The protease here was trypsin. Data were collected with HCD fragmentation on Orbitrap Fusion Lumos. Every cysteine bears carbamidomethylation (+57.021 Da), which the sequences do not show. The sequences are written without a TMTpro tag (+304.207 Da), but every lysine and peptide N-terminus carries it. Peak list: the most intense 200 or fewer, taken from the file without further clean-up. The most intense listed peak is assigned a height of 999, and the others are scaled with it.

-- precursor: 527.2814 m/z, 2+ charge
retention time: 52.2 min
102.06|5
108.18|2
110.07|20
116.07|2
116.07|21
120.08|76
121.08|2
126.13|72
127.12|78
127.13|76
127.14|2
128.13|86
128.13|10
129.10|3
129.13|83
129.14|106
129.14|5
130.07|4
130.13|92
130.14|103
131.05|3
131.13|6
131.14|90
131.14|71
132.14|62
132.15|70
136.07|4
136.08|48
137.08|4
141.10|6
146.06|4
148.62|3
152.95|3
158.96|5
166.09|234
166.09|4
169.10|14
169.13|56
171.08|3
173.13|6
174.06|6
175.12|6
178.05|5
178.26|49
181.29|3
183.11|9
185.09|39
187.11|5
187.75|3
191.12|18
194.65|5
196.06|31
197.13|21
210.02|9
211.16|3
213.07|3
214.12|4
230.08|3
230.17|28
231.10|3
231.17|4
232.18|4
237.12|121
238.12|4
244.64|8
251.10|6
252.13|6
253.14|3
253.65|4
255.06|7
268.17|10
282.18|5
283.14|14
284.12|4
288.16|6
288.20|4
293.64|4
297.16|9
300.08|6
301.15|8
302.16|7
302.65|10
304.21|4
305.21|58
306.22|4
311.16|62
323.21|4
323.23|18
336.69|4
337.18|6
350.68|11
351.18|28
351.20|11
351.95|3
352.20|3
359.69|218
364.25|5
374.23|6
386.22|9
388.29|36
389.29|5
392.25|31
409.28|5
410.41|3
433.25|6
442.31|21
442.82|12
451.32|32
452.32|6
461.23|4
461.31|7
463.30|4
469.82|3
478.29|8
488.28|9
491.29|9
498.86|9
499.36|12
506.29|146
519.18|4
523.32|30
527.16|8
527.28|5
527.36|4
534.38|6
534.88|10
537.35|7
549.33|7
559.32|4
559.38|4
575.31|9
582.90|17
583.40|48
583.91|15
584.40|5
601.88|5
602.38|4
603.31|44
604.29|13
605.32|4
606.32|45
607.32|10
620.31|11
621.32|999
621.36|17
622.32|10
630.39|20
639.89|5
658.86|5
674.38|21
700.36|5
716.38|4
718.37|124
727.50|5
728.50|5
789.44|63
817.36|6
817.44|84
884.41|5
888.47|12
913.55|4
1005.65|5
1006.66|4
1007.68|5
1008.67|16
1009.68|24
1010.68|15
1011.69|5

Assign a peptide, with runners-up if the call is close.
SNDPVAF (confidence 0.99)

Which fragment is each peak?
120.08 -> immonium F, 121.08 -> immonium F M+1, 126.13 -> tag reporter, 127.12 -> tag reporter, 127.13 -> tag reporter, 127.14 -> tag reporter, 128.13 -> tag reporter, 128.13 -> tag reporter, 129.13 -> tag reporter, 129.14 -> tag reporter, 129.14 -> tag reporter, 130.13 -> tag reporter, 130.14 -> tag reporter, 131.13 -> tag reporter, 131.14 -> tag reporter, 131.14 -> tag reporter, 132.14 -> tag reporter, 132.15 -> tag reporter, 166.09 -> y1, 169.13 -> PV-CO internal, 197.13 -> PV internal, 230.08 -> ND internal, 237.12 -> y2, 268.17 -> PVA internal, 305.21 -> intact tag, 306.22 -> intact tag M+1, 364.25 -> a1, 392.25 -> b1, 433.25 -> y4, 478.29 -> a2, 488.28 -> b2-H2O, 506.29 -> b2, 527.28 -> precursor^2, 603.31 -> b3-H2O, 604.29 -> b3-NH3, 621.32 -> b3, 622.32 -> b3 M+1, 700.36 -> b4-H2O, 718.37 -> b4, 789.44 -> a5, 817.44 -> b5, 888.47 -> b6

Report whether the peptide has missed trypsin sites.
None.

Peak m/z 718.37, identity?
m/z 718.37 is labelled b4, which refers to the first 4 residues (SNDP), charge 1+.

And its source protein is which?
Tropomodulin-1 (Tmod1, P49813), residues 236 to 242.

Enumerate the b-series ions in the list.
b1, b2, b3, b4, b5 and b6.